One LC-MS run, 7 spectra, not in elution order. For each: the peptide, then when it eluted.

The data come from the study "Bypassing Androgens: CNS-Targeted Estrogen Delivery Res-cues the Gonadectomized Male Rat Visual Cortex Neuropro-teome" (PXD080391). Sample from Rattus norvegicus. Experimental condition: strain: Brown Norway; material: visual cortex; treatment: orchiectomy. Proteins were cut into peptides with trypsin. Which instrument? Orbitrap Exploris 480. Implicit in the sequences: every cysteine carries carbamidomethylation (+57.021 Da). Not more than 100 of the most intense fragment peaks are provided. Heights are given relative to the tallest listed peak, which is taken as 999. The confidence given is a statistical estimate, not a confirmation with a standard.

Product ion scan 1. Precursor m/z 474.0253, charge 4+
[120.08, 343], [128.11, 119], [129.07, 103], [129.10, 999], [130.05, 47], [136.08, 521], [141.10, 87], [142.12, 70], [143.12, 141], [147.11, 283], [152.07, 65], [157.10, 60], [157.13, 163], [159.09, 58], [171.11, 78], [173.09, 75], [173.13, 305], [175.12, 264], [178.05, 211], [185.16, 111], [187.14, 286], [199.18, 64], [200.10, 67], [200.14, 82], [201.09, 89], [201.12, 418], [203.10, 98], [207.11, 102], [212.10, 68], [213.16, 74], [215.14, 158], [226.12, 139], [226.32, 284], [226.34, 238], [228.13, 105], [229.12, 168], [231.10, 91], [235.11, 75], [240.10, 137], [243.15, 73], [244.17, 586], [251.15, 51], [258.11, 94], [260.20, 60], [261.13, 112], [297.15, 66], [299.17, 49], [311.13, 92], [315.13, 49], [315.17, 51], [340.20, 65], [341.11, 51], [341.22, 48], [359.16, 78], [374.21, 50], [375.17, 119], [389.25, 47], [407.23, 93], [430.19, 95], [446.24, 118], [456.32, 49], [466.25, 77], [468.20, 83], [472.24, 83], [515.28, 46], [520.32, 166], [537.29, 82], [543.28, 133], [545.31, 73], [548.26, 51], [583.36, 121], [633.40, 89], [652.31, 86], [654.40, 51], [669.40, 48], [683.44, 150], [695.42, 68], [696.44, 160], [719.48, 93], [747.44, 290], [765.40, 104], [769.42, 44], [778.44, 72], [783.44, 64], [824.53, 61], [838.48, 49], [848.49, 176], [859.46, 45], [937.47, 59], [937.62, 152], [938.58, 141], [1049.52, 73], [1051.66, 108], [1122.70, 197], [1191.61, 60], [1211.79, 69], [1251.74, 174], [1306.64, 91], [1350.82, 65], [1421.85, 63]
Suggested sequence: LTEQAVEAINKLNPKPK
Confidence: 98%
Fragment assignments: {"y(1)-H2O": 129.10, "y(1)": 147.11, "a(2)": 187.14, "b(2)": 215.14, "y(2)": 244.17, "internal-QAV": 299.17, "internal-NPK": 340.20, "internal-TEQ": 359.16, "internal-TEQA": 430.19, "b(4)": 472.24, "a(5)": 515.28, "b(5)": 543.28, "y(5)": 583.36, "y(6)": 696.44, "y(7)": 824.53, "y(8)": 938.58, "y(9)": 1051.66, "y(10)": 1122.70, "y(11)": 1251.74, "y(12)": 1350.82, "y(13)": 1421.85}
Eluted at 51.5 min

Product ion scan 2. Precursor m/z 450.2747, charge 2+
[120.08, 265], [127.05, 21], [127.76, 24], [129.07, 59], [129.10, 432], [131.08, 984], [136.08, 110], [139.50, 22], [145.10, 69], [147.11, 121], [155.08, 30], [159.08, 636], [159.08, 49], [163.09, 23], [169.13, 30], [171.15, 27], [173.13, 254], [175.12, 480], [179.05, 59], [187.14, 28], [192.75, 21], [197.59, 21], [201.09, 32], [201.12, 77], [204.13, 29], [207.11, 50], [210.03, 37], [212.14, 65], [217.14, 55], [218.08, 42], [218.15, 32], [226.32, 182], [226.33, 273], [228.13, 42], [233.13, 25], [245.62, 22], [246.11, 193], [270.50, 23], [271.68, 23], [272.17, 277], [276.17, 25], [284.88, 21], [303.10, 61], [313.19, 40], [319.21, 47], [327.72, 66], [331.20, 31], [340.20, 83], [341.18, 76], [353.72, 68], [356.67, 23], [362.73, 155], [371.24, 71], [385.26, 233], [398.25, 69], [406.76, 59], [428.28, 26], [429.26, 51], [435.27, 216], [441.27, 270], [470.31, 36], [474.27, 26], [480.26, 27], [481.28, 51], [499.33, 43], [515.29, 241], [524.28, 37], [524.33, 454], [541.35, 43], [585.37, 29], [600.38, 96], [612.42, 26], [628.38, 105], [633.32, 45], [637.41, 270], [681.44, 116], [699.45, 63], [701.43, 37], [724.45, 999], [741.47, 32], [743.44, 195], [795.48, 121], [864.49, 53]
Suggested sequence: SASIRIPR
Confidence: 99%
Fragment assignments: {"a(2)": 131.08, "b(2)": 159.08, "internal-SI-CO": 173.13, "y(1)": 175.12, "internal-SI": 201.12, "b(3)": 246.11, "y(2)": 272.17, "y(5)-NH3++": 319.21, "y(5)++": 327.72, "b(4)-H2O": 341.18, "y(6)-NH3++": 362.73, "y(6)++": 371.24, "y(3)": 385.26, "y(7)-NH3++": 398.25, "y(7)++": 406.76, "p-H2O++": 441.27, "internal-SIRI": 470.31, "b(5)": 515.29, "y(4)-NH3": 524.33, "y(4)": 541.35, "a(6)": 600.38, "b(6)": 628.38, "y(5)-NH3": 637.41, "y(6)-NH3": 724.45, "y(6)": 741.47, "y(7)-NH3": 795.48}
Eluted at 27.5 min

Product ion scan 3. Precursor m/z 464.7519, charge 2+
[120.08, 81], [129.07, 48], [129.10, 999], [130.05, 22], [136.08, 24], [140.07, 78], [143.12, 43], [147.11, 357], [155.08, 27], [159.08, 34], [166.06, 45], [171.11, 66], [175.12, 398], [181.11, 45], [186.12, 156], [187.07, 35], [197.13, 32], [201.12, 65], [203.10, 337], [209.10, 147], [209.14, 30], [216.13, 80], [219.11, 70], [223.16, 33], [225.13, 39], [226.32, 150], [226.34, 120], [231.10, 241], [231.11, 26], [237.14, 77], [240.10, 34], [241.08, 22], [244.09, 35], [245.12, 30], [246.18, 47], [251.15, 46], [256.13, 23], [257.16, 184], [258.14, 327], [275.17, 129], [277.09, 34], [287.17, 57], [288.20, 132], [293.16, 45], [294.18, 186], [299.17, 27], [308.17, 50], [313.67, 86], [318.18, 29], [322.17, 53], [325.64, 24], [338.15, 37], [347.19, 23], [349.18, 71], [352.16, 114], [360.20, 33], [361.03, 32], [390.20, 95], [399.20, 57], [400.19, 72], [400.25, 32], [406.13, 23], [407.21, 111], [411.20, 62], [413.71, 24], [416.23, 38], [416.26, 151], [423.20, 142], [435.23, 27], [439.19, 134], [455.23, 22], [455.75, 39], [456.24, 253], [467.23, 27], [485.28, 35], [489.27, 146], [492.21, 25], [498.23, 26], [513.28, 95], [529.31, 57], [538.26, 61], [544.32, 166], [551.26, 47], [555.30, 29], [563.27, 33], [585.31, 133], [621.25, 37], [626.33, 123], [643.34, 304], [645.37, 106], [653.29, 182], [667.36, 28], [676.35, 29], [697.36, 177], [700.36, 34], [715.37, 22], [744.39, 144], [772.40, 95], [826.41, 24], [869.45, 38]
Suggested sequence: RGGELPGSR
Confidence: 99%
Fragment assignments: {"y(1)": 175.12, "y(2)-NH3": 245.12, "y(7)-H2O++": 349.18, "y(4)-NH3": 399.20, "b(4)": 400.19, "y(4)": 416.23, "p-H2O++": 455.75, "p-NH3++": 456.24, "a(5)": 485.28, "b(5)": 513.28, "y(5)": 529.31, "b(7)": 667.36, "y(7)-H2O": 697.36, "y(7)": 715.37, "y(8)": 772.40}
Apparently also in the isolation window: SKM[Oxidation]EEQTQQIR, 3+, precursor 465.23. Ions: b(2) 216.13, y(2) 288.20, y(3) 416.26, b(4) 492.21, y(4) 544.32, b(5) 621.25, y(5) 645.37
Eluted at 14.8 min

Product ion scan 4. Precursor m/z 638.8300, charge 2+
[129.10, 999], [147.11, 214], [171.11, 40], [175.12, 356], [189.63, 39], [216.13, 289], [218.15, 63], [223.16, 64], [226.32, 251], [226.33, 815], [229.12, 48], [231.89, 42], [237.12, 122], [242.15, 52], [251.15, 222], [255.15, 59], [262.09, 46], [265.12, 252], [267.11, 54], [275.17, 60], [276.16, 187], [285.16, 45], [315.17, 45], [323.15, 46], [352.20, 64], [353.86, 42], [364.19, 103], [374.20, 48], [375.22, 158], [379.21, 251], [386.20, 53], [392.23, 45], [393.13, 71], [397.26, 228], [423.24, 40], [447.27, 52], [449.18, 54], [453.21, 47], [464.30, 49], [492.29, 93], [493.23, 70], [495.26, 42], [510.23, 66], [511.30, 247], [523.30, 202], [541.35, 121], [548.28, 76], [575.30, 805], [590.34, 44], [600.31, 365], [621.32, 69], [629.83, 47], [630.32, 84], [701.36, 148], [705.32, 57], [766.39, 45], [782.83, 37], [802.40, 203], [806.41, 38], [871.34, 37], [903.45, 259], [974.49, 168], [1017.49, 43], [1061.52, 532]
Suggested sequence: SKSATTTPSGSPR
Confidence: 99%
Fragment assignments: {"y(1)": 175.12, "b(2)": 216.13, "y(2)-NH3": 255.15, "a(3)": 275.17, "b(3)-H2O": 285.16, "b(4)": 374.20, "y(6)": 600.31, "p-H2O++": 629.83, "y(7)": 701.36, "y(8)": 802.40, "y(9)": 903.45, "y(10)": 974.49, "y(11)": 1061.52}
Eluted at 11.7 min

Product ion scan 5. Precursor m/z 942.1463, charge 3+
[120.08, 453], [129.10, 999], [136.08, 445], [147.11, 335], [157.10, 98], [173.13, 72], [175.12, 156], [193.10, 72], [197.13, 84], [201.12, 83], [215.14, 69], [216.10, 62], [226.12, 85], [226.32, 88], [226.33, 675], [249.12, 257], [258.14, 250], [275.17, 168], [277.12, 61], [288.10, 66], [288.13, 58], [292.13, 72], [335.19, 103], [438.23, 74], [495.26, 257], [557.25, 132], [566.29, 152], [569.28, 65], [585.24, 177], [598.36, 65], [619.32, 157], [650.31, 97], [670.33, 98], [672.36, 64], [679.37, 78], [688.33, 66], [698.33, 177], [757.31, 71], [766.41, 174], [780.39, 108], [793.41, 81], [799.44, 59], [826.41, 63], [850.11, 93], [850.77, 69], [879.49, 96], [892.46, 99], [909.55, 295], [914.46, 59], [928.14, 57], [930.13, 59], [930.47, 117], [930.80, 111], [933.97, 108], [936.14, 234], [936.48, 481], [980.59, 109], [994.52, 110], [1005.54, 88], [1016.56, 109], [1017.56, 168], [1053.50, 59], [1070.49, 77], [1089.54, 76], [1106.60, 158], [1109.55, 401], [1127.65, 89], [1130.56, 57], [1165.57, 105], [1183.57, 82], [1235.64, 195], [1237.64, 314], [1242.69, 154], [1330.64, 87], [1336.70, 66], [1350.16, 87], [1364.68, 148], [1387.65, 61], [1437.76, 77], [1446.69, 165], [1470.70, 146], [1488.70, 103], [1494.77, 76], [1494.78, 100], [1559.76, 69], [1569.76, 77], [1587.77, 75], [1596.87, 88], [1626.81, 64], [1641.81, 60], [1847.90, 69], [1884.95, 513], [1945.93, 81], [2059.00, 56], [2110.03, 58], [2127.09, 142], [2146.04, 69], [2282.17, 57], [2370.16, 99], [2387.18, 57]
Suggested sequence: EFGGGHIKDELFGTVKDDLSLAGYQK
Confidence: 99%
Fragment assignments: {"F immonium": 120.08, "y(1)-H2O": 129.10, "Y immonium": 136.08, "y(1)": 147.11, "internal-TV-CO": 173.13, "internal-TV": 201.12, "a(2)": 249.12, "y(2)-NH3": 258.14, "y(2)": 275.17, "b(2)": 277.12, "internal-YQ": 292.13, "y(3)": 438.23, "y(4)": 495.26, "a(6)": 557.25, "y(5)": 566.29, "b(6)": 585.24, "y(11)++": 619.32, "a(7)": 670.33, "y(6)": 679.37, "b(7)": 698.33, "y(7)": 766.41, "b(8)": 826.41, "y(24)+++": 850.11, "y(8)": 879.49, "y(17)-NH3++": 933.97, "p-H2O+++": 936.14, "p-NH3+++": 936.48, "y(9)": 994.52, "b(10)": 1070.49, "y(10)": 1109.55, "b(22)++": 1165.57, "b(11)": 1183.57, "y(11)": 1237.64, "b(12)": 1330.64, "y(12)": 1336.70, "b(13)": 1387.65, "y(13)": 1437.76, "b(14)-H2O": 1470.70, "b(14)": 1488.70, "y(14)": 1494.78, "b(15)-H2O": 1569.76, "b(15)": 1587.77, "b(18)": 1945.93, "b(19)": 2059.00, "y(19)": 2127.09, "b(20)": 2146.04, "b(23)-NH3": 2370.16, "b(23)": 2387.18}
Eluted at 80.1 min

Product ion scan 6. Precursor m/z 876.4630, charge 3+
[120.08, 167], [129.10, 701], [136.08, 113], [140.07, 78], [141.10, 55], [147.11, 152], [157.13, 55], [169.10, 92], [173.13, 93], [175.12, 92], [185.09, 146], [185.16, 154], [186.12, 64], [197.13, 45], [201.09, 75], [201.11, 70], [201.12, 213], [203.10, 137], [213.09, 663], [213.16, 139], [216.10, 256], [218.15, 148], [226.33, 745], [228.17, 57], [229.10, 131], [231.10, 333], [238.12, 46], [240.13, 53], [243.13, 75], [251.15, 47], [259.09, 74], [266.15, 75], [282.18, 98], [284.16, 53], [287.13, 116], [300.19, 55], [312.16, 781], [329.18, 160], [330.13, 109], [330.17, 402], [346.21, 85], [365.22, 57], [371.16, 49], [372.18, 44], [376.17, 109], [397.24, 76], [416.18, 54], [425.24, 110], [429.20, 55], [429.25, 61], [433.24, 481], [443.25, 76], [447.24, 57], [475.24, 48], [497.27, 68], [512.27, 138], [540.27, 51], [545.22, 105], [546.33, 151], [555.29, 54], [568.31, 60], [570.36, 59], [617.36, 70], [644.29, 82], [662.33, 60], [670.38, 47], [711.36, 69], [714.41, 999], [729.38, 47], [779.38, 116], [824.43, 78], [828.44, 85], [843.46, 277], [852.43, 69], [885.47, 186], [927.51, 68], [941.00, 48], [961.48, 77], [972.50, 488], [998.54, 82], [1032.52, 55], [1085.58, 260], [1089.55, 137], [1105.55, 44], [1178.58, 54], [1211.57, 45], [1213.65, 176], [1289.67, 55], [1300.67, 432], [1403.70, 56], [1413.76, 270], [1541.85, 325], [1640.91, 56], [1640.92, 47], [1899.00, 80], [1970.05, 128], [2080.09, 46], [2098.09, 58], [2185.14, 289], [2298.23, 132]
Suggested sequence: ETVLSQAEEVKLSQIEEPAISQAK
Confidence: 99%
Fragment assignments: {"y(1)-H2O": 129.10, "internal-PA-CO": 141.10, "y(1)": 147.11, "internal-PA": 169.10, "internal-VL-CO": 185.16, "internal-AE": 201.09, "y(2)-NH3": 201.12, "a(2)": 203.10, "b(2)-H2O": 213.09, "internal-VL": 213.16, "internal-SQ": 216.10, "y(2)": 218.15, "internal-VK": 228.17, "b(2)": 231.10, "internal-IE": 243.13, "internal-EE": 259.09, "internal-PAI": 282.18, "internal-SQA": 287.13, "internal-VLS": 300.19, "b(3)-H2O": 312.16, "y(3)-NH3": 329.18, "internal-AEE": 330.13, "b(3)": 330.17, "y(3)": 346.21, "internal-IEE": 372.18, "internal-SQAE": 416.18, "b(4)-H2O": 425.24, "internal-AEEV": 429.20, "y(4)": 433.24, "b(4)": 443.25, "internal-PAISQ": 497.27, "b(5)-H2O": 512.27, "y(5)": 546.33, "internal-PAISQA": 568.31, "y(6)": 617.36, "y(7)": 714.41, "b(7)": 729.38, "b(15)++": 828.44, "y(8)": 843.46, "y(17)-H2O++": 941.00, "y(9)": 972.50, "b(19)-H2O++": 1032.52, "y(10)": 1085.58, "y(11)": 1213.65, "y(12)": 1300.67, "y(13)": 1413.76, "y(14)": 1541.85, "y(15)": 1640.92, "y(17)": 1899.00, "y(18)": 1970.05, "y(19)-H2O": 2080.09, "y(19)": 2098.09, "y(20)": 2185.14, "y(21)": 2298.23}
Eluted at 72.0 min

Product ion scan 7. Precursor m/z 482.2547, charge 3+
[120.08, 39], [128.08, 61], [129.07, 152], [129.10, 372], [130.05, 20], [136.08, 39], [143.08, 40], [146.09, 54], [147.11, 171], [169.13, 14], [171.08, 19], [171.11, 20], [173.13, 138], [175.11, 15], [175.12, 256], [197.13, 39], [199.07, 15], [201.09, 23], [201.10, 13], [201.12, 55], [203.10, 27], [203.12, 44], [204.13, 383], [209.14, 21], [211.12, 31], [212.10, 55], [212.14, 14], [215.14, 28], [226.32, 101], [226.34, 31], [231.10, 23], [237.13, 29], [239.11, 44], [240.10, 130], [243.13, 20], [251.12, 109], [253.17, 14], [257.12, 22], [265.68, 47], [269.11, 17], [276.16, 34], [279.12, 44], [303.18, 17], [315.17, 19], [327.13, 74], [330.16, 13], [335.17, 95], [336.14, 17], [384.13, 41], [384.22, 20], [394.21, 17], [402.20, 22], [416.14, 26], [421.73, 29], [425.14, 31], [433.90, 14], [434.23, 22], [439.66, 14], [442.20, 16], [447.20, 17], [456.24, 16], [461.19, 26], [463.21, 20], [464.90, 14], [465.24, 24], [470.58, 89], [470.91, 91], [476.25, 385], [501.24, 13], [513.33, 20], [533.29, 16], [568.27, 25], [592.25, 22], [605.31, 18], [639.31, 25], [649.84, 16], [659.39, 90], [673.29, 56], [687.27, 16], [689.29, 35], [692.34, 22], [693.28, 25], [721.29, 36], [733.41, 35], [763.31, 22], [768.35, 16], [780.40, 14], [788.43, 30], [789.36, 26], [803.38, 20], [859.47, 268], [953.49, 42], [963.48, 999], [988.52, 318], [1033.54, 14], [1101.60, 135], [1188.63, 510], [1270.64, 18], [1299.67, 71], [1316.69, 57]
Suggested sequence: QQSLEAEEAKRR
Confidence: 99%
Fragment assignments: {"y(1)": 175.12, "b(2)-H2O": 239.11, "b(2)-NH3": 240.10, "b(2)": 257.12, "y(4)++": 265.68, "b(3)-NH3": 327.13, "internal-SLE": 330.16, "y(7)-NH3++": 421.73, "p-H2O+++": 476.25, "y(4)-NH3": 513.33, "b(5)-H2O": 568.27, "b(6)-H2O": 639.31, "y(11)-H2O++": 649.84, "y(5)": 659.39, "b(7)-H2O": 768.35, "y(6)": 788.43, "y(7)": 859.47, "y(8)": 988.52, "y(9)": 1101.60, "y(10)": 1188.63, "b(11)": 1270.64, "y(11)-NH3": 1299.67, "y(11)": 1316.69}
Eluted at 17.7 min